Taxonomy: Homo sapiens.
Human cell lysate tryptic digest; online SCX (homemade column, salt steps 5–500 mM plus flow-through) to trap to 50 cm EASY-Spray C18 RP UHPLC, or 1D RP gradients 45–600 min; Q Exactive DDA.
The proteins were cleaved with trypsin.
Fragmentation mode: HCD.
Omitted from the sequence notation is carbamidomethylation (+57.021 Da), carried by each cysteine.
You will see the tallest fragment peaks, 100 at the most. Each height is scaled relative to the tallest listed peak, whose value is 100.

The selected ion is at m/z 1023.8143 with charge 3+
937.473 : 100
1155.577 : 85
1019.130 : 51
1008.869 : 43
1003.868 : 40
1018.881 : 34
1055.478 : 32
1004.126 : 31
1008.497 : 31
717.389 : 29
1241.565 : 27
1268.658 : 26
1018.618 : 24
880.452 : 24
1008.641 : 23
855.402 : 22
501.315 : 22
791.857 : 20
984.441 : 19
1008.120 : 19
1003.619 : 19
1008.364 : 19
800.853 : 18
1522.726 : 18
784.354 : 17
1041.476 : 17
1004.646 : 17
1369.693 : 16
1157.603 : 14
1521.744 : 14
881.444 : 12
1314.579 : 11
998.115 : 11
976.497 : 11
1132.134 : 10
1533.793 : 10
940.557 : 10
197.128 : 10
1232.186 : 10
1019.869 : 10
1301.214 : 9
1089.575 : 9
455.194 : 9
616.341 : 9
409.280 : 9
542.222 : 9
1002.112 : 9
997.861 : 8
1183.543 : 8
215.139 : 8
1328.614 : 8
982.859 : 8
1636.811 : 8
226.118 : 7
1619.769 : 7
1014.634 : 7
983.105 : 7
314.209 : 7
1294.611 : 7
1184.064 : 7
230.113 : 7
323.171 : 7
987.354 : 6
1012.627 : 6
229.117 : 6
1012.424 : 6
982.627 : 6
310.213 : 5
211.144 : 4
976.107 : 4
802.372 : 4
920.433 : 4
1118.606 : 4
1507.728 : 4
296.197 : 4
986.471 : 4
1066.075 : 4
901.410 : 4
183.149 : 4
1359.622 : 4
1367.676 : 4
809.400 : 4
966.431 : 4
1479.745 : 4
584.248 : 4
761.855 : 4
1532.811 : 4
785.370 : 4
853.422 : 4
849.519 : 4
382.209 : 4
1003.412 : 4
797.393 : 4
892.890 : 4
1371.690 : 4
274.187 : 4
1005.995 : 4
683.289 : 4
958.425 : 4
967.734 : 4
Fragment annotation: 274.187 -> y(2), 501.315 -> y(4), 616.341 -> y(5), 717.389 -> y(6), 880.452 -> y(7), 937.473 -> y(8), 1008.497 -> y(9), 1155.577 -> y(10), 1268.658 -> y(11), 1369.693 -> y(12), 683.289 -> b(6), 984.441 -> b(9), 1055.478 -> b(10), 1241.565 -> b(11), 1328.614 -> b(12), 920.433 -> y(8)-NH3, 1479.745 -> y(13)-H2O, 966.431 -> b(9)-H2O, 323.171 -> int(PPQ), 584.248 -> int(PPQCT)
Top candidate: AEPPQCTSLAWSADGQTLFAGYTDNLVR with an M+1 precursor
How sure: about even
Next best: AEPPQCTSLAWSADGQ(+0.98)TLFAGYTDNLVR [less likely]
Protein match: Small ribosomal subunit protein RACK1 (RACK1, P63244); Precursor neutral mass: 3068.421 Da (M+1 peak)